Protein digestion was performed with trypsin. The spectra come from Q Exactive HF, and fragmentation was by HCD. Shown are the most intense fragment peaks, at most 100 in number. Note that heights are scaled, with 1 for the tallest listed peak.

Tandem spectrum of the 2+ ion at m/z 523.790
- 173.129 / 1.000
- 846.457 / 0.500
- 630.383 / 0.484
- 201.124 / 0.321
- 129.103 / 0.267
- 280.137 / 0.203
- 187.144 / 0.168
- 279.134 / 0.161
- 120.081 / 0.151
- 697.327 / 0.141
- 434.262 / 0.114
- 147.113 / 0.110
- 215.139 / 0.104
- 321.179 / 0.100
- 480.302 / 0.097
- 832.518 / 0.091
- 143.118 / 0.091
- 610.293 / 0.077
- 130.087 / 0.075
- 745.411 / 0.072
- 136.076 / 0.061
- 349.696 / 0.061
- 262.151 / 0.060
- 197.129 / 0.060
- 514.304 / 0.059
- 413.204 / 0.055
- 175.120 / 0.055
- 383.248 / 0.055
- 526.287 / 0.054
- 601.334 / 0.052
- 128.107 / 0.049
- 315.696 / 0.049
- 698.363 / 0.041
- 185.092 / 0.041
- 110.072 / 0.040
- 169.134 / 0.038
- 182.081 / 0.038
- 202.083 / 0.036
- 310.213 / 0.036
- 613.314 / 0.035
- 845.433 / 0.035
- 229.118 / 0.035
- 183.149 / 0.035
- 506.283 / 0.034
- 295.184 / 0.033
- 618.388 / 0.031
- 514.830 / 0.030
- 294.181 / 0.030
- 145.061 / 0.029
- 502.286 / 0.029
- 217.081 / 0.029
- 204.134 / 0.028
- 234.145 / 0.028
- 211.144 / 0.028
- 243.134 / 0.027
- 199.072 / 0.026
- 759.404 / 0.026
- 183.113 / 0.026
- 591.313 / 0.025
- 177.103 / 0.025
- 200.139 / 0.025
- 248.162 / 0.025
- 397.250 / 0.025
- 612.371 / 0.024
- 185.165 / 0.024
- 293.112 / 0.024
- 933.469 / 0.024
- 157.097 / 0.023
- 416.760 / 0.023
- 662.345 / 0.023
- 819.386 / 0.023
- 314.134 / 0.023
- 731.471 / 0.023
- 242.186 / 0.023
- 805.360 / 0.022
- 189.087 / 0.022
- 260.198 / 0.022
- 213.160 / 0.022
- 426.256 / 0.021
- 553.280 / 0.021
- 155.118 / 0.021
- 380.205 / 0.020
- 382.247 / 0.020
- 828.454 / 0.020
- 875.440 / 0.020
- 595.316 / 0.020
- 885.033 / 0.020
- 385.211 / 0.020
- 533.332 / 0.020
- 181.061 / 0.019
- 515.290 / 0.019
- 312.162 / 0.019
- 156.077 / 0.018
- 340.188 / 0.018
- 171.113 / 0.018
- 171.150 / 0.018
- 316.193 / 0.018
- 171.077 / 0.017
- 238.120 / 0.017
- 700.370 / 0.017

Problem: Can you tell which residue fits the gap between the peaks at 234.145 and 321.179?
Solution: A residue mass of 87.032, that of serine (S), matches the observed gap of 87.034.

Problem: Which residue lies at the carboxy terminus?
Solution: Lysine (K).

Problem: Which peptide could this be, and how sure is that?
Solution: TVTDPVLSSK
How sure: 0.99
Runners-up: n/a

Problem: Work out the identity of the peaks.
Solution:
mz,ion
147.113,y1
234.145,y2
321.179,y3
434.262,y4
533.332,y5
630.383,y6
315.696,y6²⁺
745.411,y7
846.457,y8
201.124,b2
613.314,b6
129.103,y1-H2O
130.087,y1-NH3
612.371,y6-H2O
828.454,y8-H2O
183.113,b2-H2O
173.129,a2
169.134,int. PV-CO
185.165,int. VL-CO
189.087,int. TD-CO
197.129,int. PV
199.072,int. TD-H2O
213.160,int. VL
217.081,int. TD
310.213,int. PVL
314.134,int. TDP
413.204,int. VTDP

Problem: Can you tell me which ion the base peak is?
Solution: m/z 173.129 is assigned as a2, that is, the first 2 residues (TV), charge 1+, minus CO.